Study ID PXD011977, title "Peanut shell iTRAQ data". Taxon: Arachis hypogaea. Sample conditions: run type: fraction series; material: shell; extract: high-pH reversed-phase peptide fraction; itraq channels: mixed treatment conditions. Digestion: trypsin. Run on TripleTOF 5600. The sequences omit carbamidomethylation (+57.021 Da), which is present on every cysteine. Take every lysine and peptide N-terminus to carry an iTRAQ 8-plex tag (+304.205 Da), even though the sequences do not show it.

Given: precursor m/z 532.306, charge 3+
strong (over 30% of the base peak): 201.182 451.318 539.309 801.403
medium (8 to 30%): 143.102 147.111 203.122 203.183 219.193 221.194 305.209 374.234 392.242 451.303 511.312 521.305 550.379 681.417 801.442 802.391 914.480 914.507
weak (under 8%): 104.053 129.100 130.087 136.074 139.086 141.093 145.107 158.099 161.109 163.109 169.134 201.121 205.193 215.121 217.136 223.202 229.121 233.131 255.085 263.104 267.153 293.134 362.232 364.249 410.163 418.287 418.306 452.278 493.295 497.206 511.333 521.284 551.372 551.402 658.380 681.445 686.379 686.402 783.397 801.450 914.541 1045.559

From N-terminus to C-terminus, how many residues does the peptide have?
Peptide length = 8 residues.

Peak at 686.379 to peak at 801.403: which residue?
The residue mass of aspartate (D) is 115.027, which matches the gap of 115.024.

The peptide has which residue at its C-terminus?
It is lysine (K).

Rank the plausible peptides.
SFFDLMVK
Estimated probability: 99%

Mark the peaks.
b4: 801.403
y1: 451.318
b2: 539.309
y2: 550.379
b1: 392.242
intact tag: 305.209
b5: 914.480
b2-H2O: 521.305
a2: 511.312
y3: 681.417
Imm-M: 104.053
a3: 658.380
b3: 686.379
b4-H2O: 783.397
a1: 364.249

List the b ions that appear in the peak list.
b1, b2, b3, b4 and b5.